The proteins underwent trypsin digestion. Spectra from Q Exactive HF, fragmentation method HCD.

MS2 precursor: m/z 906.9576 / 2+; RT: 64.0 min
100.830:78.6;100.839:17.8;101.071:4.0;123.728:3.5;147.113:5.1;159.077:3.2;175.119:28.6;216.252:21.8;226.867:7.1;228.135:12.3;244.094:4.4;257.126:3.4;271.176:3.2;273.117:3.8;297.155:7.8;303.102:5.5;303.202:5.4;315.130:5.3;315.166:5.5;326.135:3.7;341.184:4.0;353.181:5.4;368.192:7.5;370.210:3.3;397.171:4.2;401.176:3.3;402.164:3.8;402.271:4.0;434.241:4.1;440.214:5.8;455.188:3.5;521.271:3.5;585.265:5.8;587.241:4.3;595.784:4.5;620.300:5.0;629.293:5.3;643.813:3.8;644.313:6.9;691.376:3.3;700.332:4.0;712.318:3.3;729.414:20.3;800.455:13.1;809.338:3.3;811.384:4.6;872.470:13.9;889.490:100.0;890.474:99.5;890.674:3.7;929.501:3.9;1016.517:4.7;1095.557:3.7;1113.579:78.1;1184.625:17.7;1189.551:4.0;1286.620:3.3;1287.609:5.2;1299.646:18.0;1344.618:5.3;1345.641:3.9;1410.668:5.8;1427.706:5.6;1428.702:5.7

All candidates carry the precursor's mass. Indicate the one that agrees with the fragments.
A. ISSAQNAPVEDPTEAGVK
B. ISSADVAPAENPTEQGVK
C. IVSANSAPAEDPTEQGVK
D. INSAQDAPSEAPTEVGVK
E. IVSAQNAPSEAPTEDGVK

Candidate D: INSAQDAPSEAPTEVGVK.

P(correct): 99%
Fragment assignments: 1113.579 y11, 729.414 y7, 1299.646 y13, 1184.625 y12, 800.455 y8, 228.135 b2, 297.155 b3-H2O, 368.192 b4-H2O, 1410.668 y14-NH3, 1428.702 y14 13C, 1427.706 y14, 315.166 b3, 303.202 y3, 315.130 AQD internal, 629.293 b6, 147.113 y1, 1016.517 y10, 402.271 y4, 700.332 b7, 101.071 Q immonium, 929.501 y9, 273.117 NSA internal, 402.164 SAQD internal, 1095.557 y11-H2O, 401.176 NSAQ internal